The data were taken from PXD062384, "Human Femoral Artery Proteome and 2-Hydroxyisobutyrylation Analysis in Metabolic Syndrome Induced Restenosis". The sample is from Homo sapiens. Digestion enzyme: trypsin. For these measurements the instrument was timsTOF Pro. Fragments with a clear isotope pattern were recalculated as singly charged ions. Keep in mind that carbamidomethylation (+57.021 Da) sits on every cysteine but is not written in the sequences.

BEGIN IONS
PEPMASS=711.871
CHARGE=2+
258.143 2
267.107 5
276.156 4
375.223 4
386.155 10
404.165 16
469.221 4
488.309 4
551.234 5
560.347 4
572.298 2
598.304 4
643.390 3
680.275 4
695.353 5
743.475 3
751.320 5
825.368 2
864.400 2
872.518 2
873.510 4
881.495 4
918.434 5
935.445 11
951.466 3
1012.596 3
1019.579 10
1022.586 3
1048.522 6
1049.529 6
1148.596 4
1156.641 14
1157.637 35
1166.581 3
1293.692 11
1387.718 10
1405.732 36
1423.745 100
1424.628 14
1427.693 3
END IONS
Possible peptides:
- EHHFEAIALVEK [99%]
Elemental formula: C65H99N17O19
Calculated mass: 1421.7303 Da
Intensity explained: 33%
Protein: Aflatoxin B1 aldehyde reductase member 2 (AKR7A2, O43488)
Organism: Homo sapiens
Observed mass: 1421.727 Da
Residues the ladder does not order: E11-K12
Identified fragments: y2 (276.156), y3 (375.223), y4 (488.309), y7 (743.475), y8 (872.518), y9 (1019.579), y10 (1156.641), y11 (1293.692), b2 (267.107), b3 (404.165), b4 (551.234), b5 (680.275), b6 (751.320), b7 (864.400), b8 (935.445), b9 (1048.522), y2-H2O (258.143), b3-H2O (386.155), b9 isotope (1049.529)